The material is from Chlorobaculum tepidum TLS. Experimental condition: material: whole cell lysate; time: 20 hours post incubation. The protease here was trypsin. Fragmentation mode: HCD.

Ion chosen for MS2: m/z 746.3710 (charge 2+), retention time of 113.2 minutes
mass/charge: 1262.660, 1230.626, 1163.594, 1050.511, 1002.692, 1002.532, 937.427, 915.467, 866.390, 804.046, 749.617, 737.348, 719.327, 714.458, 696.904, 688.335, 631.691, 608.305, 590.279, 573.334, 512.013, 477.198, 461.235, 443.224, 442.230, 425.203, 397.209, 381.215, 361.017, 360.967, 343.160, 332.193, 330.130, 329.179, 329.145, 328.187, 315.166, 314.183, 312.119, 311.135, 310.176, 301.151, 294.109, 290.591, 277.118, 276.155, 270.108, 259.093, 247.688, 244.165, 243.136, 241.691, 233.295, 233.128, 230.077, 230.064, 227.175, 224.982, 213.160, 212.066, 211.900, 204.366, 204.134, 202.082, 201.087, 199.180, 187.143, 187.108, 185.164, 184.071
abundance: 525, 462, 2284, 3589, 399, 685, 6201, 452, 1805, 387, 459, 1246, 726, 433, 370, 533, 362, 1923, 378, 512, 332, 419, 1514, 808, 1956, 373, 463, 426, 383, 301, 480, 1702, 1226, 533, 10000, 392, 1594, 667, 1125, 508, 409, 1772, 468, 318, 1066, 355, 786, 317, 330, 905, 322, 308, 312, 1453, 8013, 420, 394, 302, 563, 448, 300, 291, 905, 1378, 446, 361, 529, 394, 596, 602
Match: NDVLIAEEFEQGK
Match probability: 0.99
Modifications: none | Bond coverage: 10 of 12 | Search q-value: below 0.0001 | Order not shown by the fragments: N1-D2, G12-K13
Peak identities: y2 = 204.134 | y3 = 332.193 | y4 = 461.235 | y5 = 608.305 | y6 = 737.348 | y7 = 866.390 | y8 = 937.427 | y9 = 1050.511 | y10 = 1163.594 | y11 = 1262.660 | b2 = 230.077 | b3 = 329.145 | b4 = 442.230 | y2-NH3 = 187.108 | y3-H2O = 314.183 | y3-NH3 = 315.166 | y4-H2O = 443.224 | b2-H2O = 212.066 | b3-H2O = 311.135 | b3-NH3 = 312.119 | b4-NH3 = 425.203 | a2 = 202.082 | a3 = 301.151 | int. VL-CO = 185.164 | int. LI-CO = 199.180 | int. AE = 201.087 | int. VL = 213.160 | int. LI = 227.175 | int. EE = 259.093 | int. EF = 277.118 | int. DVL = 328.187 | int. AEE = 330.130 | int. AEEF = 477.198